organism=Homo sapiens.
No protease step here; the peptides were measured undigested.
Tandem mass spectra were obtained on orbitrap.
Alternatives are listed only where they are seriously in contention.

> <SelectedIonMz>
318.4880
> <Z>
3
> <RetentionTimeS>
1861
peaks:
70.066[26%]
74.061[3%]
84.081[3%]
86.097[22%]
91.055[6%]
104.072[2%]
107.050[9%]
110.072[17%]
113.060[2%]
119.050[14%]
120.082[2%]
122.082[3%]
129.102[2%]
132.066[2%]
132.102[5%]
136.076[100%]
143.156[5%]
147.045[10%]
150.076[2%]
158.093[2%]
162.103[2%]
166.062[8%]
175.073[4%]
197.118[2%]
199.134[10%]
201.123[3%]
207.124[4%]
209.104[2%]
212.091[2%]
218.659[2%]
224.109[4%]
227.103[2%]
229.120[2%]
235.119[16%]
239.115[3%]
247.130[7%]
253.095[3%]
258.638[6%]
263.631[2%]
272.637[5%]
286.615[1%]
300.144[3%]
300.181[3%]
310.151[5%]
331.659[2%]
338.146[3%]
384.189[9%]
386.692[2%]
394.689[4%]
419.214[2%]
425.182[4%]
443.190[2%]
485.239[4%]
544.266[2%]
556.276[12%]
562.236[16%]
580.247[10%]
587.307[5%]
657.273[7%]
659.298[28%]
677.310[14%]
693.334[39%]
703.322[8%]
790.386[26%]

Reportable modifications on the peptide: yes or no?
Negative.

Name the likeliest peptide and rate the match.
YPHATHDL
Probability: 99%

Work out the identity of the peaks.
132.102 y1
247.130 y2
384.189 y3
485.239 y4
556.276 y5
693.334 y6
790.386 y7
229.120 y2-H2O
386.692 y7-H2O^2+
207.124 int PH-CO
209.104 int HA
235.119 int PH
239.115 int TH
253.095 int HD
310.151 int HAT
425.182 int ATHD
544.266 int PHATH
70.066 imm(P)
74.061 imm(T)
86.097 imm(L/I)
110.072 imm(H)
136.076 imm(Y)